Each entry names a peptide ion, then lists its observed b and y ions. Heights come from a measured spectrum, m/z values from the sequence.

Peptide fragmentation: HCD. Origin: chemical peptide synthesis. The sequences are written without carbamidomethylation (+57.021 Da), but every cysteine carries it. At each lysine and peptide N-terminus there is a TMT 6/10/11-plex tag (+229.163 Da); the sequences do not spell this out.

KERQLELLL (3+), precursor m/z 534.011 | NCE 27
132.102 44 y1+
245.186 34 y2+
358.739 3 b2++
557.361 3 b5++
621.882 37 b6++
678.424 100 b7++
734.966 84 b8++

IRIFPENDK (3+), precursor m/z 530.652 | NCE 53
250.181 100 b2++
343.254 70 b1+
376.276 85 y1+
380.258 7 b4++
428.784 4 b5++
491.303 17 y2+
493.305 7 b6++
499.355 24 b2+
605.346 22 y3+
612.439 4 b3+
734.388 9 y4+
759.508 4 b4+
831.441 7 y5+

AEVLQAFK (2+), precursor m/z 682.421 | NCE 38
301.207 43 b1+
376.276 52 y1+
430.250 100 b2+
523.344 33 y2+
529.318 56 b3+
594.381 32 y3+
642.402 32 b4+
722.440 19 y4+
770.461 28 b5+
835.524 17 y5+
841.498 17 b6+
934.592 8 y6+
988.567 5 b7+
1063.635 5 y7+